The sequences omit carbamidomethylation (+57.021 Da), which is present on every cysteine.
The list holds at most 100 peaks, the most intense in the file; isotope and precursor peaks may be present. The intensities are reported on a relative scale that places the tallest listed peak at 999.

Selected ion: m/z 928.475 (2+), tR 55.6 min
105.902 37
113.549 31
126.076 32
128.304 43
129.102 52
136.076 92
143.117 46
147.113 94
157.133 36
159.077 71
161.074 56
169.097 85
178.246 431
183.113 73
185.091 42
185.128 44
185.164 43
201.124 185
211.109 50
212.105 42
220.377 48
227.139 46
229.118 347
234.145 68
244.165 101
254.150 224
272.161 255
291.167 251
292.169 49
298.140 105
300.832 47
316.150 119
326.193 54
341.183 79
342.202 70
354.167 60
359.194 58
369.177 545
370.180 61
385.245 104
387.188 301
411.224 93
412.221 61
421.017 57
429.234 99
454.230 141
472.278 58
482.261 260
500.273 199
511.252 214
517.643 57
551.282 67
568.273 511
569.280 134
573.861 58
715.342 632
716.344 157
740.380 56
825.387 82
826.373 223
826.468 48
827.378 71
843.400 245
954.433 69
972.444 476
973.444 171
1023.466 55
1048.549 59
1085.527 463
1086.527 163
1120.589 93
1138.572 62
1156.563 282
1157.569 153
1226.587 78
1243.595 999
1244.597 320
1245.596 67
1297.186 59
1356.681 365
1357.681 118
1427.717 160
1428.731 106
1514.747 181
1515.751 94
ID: LDISALSALEQFGGYGSK 99%
PTMs: none
Elemental formula: C83H130N20O28
Explained intensity: 78%
Backbone bonds with an ion: 16 of 17
Precursor neutral mass: 1854.935 Da
Order not fixed by the main ion series: L1-D2
Interpreted peaks:
1243.60	y12
715.34	y7
568.27	y6
972.44	y9
1085.53	y10
1356.68	y13
229.12	b2
1244.60	y12 13C
387.19	DISA internal
1156.56	y11
482.26	b5-18
272.16	ISA internal
291.17	y3
843.40	y8
254.15	ISA-18 internal
826.37	y8-17
511.25	y5
500.27	b5
201.12	a2
1514.75	y15
973.44	y9 13C
1086.53	y10 13C
1427.72	y14
716.34	y7 13C
1157.57	y11 13C
454.23	y4
569.28	y6 13C
316.15	DIS internal
1357.68	y13 13C
1428.73	y14 13C
298.14	DIS-18 internal
385.25	ISAL internal
429.23	b4
147.11	y1
1515.75	y15 13C
411.22	b4-18
136.08	immonium Y
825.39	y8-18
159.08	SA internal
827.38	y8-17 13C
342.20	b3
954.43	y9-18
234.15	y2
1245.60	y12 13C2
472.28	a5
359.19	SALS internal
129.10	y1-18
211.11	b2-18
292.17	y3 13C
185.13	AL internal
157.13	AL-28 internal

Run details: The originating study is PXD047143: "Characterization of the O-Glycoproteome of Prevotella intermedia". Organism of origin: Prevotella intermedia ATCC 25611 = DSM 20706. Enzyme used for proteolysis: trypsin. Which instrument? Orbitrap Fusion Lumos.